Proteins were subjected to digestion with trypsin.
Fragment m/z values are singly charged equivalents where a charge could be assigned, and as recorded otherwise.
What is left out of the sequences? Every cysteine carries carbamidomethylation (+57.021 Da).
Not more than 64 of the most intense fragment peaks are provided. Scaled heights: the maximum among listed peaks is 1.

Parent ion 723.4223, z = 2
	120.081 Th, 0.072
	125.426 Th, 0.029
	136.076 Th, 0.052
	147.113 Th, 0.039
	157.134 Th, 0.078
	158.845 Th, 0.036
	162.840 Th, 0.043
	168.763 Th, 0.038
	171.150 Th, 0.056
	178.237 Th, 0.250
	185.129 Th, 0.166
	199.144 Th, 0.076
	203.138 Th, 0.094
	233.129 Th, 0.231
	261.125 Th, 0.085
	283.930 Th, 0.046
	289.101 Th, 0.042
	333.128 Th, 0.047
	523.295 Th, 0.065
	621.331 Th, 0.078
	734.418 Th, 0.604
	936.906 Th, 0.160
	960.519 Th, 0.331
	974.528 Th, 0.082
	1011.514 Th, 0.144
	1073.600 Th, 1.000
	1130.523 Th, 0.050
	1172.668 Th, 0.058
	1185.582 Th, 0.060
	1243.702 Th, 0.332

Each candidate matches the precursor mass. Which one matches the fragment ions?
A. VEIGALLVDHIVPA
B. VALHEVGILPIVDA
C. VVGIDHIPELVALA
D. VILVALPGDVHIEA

Candidate C, VVGIDHIPELVALA. b and y ions matched: 0 for A, 0 for B, 8 for C and 0 for D.

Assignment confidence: very strong
Peak annotations:
203.138,y2
199.144,b2
621.331,b6
734.418,b7
960.519,b9
1073.600,b10
1172.668,b11
1243.702,b12
185.129,y2-H2O
171.150,a2